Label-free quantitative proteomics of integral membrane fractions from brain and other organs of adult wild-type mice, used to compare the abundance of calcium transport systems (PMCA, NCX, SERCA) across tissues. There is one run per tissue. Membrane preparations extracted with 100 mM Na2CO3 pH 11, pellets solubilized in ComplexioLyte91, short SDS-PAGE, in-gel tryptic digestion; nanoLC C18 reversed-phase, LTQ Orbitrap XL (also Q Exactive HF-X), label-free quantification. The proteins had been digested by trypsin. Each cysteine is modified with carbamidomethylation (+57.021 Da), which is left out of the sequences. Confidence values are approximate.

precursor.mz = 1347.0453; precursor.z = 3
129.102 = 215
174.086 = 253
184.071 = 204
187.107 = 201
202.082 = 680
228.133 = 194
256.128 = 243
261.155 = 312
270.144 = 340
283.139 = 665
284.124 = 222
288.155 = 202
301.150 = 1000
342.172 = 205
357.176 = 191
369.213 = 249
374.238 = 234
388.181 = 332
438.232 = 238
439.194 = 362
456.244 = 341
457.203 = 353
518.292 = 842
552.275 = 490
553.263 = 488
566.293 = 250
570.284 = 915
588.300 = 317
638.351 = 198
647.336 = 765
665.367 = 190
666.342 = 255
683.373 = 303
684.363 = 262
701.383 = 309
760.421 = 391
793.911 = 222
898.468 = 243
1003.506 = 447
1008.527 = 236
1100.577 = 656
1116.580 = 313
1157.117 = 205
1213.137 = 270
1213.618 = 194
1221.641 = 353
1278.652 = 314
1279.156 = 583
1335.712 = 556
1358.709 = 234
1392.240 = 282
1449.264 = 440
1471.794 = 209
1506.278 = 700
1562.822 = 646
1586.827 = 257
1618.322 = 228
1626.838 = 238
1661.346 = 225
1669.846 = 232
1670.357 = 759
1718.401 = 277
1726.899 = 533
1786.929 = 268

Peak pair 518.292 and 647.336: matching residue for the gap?
The spacing comes out at 129.044. That corresponds to glutamate (E), residue mass 129.043.

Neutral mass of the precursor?
Take the m/z, subtract 1.00728, multiply what remains by 3, and you get 4038.114 Da.

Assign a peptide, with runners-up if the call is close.
NSVSSLLSQLNNLLDQLGQLDTVDLNKLNEIEGSLNK - 99%

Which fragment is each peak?
301.150 is b3, 570.284 is b6-H2O, 518.292 is y5, 647.336 is y6, 1670.357 is y30++ M+1, 202.082 is b2, 283.139 is b3-H2O, 1100.577 is y20++, 1279.156 is y23++ M+1, 1726.899 is b16, 1003.506 is y9, 760.421 is y7, 457.203 is b5-H2O, 456.244 is internal NLLD, 270.144 is internal SSL-H2O, 388.181 is b4, 588.300 is b6, 1278.652 is y23++, 1116.580 is y10, 261.155 is y2, 701.383 is b7, 683.373 is b7-H2O, 1786.929 is y16, 684.363 is b7-NH3, 1586.827 is y14, 174.086 is a2, 898.468 is b9-H2O, 1358.709 is y12, 374.238 is y3, 1669.846 is y30++, 1661.346 is y30-NH3++, 793.911 is y14++, 284.124 is b3-NH3, 129.102 is y1-H2O, 1471.794 is y13, 1157.117 is y21++, 184.071 is b2-H2O, 288.155 is internal SSL, 187.107 is internal SV, 228.133 is internal LN, 357.176 is internal LDQ

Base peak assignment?
Peak at m/z 301.150, assigned b3: the first 3 residues (NSV), charge 1+.